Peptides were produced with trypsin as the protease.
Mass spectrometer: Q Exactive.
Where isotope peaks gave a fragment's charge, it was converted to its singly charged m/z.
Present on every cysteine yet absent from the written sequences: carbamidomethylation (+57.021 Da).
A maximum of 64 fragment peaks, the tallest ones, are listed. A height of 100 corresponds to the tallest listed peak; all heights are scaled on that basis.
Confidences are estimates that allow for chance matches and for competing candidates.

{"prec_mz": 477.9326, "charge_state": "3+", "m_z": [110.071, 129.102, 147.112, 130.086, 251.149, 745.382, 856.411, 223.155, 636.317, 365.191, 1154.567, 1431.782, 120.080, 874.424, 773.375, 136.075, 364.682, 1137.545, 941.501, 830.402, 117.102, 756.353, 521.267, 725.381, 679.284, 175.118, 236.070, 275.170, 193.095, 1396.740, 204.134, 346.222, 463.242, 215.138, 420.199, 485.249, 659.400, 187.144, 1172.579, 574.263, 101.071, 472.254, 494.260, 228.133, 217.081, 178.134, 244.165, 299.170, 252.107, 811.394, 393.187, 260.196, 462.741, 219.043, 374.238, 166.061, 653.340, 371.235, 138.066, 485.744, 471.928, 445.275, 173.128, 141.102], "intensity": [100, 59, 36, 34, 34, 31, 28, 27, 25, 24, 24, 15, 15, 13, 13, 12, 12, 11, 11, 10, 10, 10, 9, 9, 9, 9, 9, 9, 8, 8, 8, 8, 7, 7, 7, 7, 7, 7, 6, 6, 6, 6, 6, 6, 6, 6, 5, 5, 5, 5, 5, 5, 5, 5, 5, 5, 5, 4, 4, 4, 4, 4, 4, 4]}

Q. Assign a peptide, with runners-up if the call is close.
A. HREVNHTLANLK (0.99)

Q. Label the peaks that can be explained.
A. 110.071 imm(H), 129.102 y1-H2O, 130.086 y1-NH3, 147.112 y1, 187.144 internal TL-CO, 215.138 internal TL, 228.133 internal NL, 252.107 internal NH, 260.196 y2, 299.170 internal LAN, 374.238 y3, 445.275 y4, 471.928 parent-H2O+++, 472.254 parent-NH3+++, 485.249 b8-H2O++, 485.744 b8-NH3++, 494.260 b8++, 521.267 b9-NH3++, 636.317 b5, 659.400 y6, 745.382 a6, 756.353 b6-NH3, 773.375 b6, 856.411 b7-H2O, 874.424 b7, 1154.567 b10-H2O, 1172.579 b10, 1431.782 parent

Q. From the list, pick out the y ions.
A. y1, y2, y3, y4 and y6.